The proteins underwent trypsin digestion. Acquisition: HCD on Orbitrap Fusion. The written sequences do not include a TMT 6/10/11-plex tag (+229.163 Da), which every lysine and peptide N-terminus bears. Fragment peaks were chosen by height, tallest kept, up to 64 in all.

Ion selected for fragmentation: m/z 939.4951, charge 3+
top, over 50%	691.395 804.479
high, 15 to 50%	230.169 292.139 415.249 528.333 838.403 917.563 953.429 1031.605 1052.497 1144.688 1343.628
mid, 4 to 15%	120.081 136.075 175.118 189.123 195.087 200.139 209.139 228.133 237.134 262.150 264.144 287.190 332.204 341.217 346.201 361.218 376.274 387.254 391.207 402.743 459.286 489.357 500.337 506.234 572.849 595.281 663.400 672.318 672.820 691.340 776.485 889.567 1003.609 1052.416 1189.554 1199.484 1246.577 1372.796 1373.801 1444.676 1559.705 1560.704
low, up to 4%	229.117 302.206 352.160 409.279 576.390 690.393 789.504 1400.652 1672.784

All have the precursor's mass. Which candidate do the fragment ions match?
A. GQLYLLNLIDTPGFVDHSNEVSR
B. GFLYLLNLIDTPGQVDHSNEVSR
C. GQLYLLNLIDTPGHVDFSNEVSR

C
Compare the matched b and y ions: 21 for A, 5 for B and 24 for C.

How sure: 99%
Fragment matches: 804.479 = b5 | 691.395 = b4 | 1031.605 = b7 | 953.429 = y8 | 838.403 = y7 | 528.333 = b3 | 1343.628 = y12 | 917.563 = b6 | 1052.497 = y9 | 230.169 = tag ion | 415.249 = b2 | 292.139 = internal-PGH | 1144.688 = b8 | 136.075 = immonium Y | 1246.577 = y11 | 1560.704 = y14 iso1 | 672.820 = y12++ iso1 | 228.133 = internal-LN | 663.400 = a4 | 500.337 = a3 | 776.485 = a5 | 1444.676 = y13 | 691.340 = y6 | 175.118 = y1 | 1559.705 = y14 | 672.318 = y12++ | 1373.801 = b10 iso1 | 341.217 = internal-LLN | 506.234 = internal-PGHVD | 1189.554 = y10 | 1372.796 = b10 | 595.281 = y10++ | 120.081 = immonium F | 200.139 = internal-LN-CO | 361.218 = y3 | 195.087 = internal-GH | 209.139 = internal-HV-CO | 387.254 = a2 | 391.207 = internal-PGHV | 1003.609 = a7 | 237.134 = internal-HV | 287.190 = b1 | 262.150 = y2 | 889.567 = a6 | 352.160 = internal-HVD | 1672.784 = y15 | 229.117 = internal-ID